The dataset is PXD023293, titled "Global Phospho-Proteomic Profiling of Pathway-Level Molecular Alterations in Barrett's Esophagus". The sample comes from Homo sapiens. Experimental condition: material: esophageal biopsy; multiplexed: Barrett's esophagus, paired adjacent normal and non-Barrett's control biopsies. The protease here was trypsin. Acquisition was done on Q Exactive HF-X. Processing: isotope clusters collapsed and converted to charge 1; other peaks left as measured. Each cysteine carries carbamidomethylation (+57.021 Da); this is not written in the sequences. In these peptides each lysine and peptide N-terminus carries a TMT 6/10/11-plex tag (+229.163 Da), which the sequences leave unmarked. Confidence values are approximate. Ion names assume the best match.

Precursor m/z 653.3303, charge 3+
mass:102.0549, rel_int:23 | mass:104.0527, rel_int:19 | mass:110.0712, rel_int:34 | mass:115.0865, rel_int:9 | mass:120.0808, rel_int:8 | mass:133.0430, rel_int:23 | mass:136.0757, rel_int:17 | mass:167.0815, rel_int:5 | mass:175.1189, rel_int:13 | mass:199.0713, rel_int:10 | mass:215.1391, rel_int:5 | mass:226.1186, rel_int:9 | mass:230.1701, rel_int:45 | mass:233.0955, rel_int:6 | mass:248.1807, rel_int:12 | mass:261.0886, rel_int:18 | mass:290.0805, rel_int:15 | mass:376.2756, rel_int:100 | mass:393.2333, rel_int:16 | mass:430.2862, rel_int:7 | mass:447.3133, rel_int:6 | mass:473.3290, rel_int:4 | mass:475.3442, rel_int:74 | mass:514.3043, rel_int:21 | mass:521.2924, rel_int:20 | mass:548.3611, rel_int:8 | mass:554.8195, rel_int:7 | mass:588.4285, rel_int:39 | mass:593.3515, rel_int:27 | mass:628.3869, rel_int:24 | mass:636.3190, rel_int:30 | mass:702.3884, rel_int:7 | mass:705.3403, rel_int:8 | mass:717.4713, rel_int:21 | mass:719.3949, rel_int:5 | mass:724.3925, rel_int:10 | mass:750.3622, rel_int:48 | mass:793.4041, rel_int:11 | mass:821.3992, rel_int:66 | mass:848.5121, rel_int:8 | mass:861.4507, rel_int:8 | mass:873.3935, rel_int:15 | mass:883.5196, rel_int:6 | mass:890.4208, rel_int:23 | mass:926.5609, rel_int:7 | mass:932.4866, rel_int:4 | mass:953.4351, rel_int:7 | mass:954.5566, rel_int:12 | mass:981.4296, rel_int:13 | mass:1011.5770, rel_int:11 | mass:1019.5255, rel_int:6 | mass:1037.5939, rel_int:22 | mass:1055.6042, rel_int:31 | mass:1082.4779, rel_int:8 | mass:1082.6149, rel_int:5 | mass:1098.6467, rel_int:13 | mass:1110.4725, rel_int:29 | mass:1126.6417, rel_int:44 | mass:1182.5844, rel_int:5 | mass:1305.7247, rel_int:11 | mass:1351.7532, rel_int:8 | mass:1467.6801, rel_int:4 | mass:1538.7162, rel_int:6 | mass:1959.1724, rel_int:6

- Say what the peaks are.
  376.2756	y1 +K
475.3442	y2 +V
588.4285	y3 +L
717.4713	y4 +E
848.5121	y5 +M
393.2333	b1 +Y
521.2924	b2 +Q
636.3190	b3 +D
750.3622	b4 +N
821.3992	b5 +A
981.4296	b6 +C
1110.4725	b7 +E
793.4041	a5
953.4351	a6
1082.4779	a7
233.0955	EM-CO internal
261.0886	EM internal
290.0805	CE internal
102.0549	imm E
104.0527	imm M
133.0430	imm C(cam)
136.0757	imm Y
230.1701	cleaved tag

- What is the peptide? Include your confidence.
  1. YQDNACEMELVK (secure)

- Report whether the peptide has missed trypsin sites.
  None were missed.

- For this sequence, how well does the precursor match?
  Theory gives m/z 653.3303; the error is then 0.0 ppm.

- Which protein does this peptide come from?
  Isoform 3 of Dystonin (DST, Q03001-3), residues 1999 to 2010.